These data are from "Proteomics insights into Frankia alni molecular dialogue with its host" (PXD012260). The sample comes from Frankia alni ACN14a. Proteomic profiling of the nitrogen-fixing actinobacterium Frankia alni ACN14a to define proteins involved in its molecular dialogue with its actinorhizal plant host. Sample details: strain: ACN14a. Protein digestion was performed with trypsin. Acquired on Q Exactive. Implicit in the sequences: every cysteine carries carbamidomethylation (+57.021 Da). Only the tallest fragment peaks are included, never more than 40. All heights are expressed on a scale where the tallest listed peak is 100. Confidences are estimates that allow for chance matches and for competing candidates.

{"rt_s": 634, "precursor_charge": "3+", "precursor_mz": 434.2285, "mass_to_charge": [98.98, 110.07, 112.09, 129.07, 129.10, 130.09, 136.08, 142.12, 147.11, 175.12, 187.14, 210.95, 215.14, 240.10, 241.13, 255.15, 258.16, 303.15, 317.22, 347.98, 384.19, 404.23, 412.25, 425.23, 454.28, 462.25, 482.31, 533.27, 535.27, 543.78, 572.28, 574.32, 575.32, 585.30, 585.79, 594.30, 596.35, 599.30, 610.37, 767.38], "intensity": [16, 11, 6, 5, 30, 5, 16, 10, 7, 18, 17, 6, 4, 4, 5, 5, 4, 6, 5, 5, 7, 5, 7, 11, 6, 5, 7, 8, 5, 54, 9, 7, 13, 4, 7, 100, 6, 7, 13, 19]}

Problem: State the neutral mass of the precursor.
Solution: 1299.664 Da, from (m/z − 1.00728) × 3.

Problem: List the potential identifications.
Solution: LTYRPHEQTR (99%)

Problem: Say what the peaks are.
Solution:
175.12 → y1
404.23 → y3
533.27 → y4
767.38 → y6
384.19 → y6++
462.25 → y7++
543.78 → y8++
594.30 → y9++
215.14 → b2
258.16 → y2-H2O
585.30 → y9-H2O++
585.79 → y9-NH3++
187.14 → a2
110.07 → imm(H)
112.09 → imm(R-NH3)
136.08 → imm(Y)